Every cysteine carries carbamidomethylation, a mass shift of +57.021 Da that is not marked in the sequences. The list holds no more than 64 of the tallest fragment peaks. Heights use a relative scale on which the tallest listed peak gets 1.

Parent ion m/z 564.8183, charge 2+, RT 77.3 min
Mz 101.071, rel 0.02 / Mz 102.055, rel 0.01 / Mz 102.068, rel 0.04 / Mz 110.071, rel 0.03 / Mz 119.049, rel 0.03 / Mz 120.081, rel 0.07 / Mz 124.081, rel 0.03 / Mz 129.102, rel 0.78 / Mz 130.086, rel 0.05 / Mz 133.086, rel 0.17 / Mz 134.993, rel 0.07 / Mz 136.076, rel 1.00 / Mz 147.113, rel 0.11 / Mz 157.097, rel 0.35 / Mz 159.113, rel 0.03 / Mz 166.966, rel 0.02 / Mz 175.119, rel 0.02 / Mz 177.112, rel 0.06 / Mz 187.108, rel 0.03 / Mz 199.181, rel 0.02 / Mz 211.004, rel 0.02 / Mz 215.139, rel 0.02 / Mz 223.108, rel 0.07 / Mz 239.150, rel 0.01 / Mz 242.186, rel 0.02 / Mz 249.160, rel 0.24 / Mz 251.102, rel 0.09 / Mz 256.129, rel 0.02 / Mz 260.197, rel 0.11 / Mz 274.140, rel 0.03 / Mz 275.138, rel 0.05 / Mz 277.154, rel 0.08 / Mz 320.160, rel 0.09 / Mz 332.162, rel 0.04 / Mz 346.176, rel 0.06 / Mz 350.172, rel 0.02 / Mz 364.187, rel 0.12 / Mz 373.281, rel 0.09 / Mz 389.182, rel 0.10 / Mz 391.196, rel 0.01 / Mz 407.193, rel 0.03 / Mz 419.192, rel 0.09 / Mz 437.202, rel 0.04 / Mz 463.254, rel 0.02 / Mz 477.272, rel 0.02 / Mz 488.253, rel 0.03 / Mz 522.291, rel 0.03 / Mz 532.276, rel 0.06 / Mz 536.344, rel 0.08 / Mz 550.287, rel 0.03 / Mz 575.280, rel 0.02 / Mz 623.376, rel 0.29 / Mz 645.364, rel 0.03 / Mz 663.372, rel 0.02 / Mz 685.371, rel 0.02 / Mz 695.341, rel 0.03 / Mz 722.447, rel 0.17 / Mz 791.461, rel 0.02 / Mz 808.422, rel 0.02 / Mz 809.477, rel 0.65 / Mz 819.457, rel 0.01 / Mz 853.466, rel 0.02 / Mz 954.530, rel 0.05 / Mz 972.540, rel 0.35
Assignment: (carb)-LYSVSYLLK (0.99)
Modifications: carbamylation on the N-terminus | Calculated monoisotopic mass: 1127.6227 Da | Mass error: -0.5 ppm | Cleavages seen: 8 of 8 | Taxon: Homo sapiens | Observed mass: 1127.622 Da | Residues whose order the peaks leave open: none
Fragment ions:
m/z 129.102: a1+
m/z 130.086: y1-NH3+
m/z 136.076: imm(Y)
m/z 147.113: y1+
m/z 157.097: b1+
m/z 159.113: SV-CO internal
m/z 187.108: SV internal
m/z 223.108: YS-CO internal
m/z 242.186: y2-H2O+
m/z 249.160: YL-CO internal
m/z 251.102: YS internal
m/z 256.129: SVS-H2O internal
m/z 260.197: y2+
m/z 274.140: SVS internal
m/z 277.154: YL internal
m/z 320.160: b2+
m/z 332.162: YSV-H2O internal
m/z 346.176: SYL-H2O internal
m/z 350.172: YSV internal
m/z 364.187: SYL internal
m/z 373.281: y3+
m/z 389.182: b3-H2O+
m/z 407.193: b3+
m/z 437.202: YSVS internal
m/z 463.254: VSYL internal
m/z 477.272: SYLL internal
m/z 488.253: b4-H2O+
m/z 536.344: y4+
m/z 575.280: b5-H2O+
m/z 623.376: y5+
m/z 722.447: y6+
m/z 791.461: y7-H2O+
m/z 809.477: y7+
m/z 954.530: y8-H2O+
m/z 972.540: y8+

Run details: Derived from Homo sapiens. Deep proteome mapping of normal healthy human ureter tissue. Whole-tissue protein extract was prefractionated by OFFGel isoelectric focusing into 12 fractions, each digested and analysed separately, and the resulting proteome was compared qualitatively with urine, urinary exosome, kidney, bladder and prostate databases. Experimental condition: run type: fraction series; material: ureter tissue; clinical group: healthy; extract: whole tissue protein extract, OFFGel isoelectric focusing prefractionation, tryptic digest; method: Q Exactive, 120 min reversed-phase gradient, DDA; fraction: OFFGel fraction 5. Protease: trypsin. The spectra were recorded with HCD fragmentation.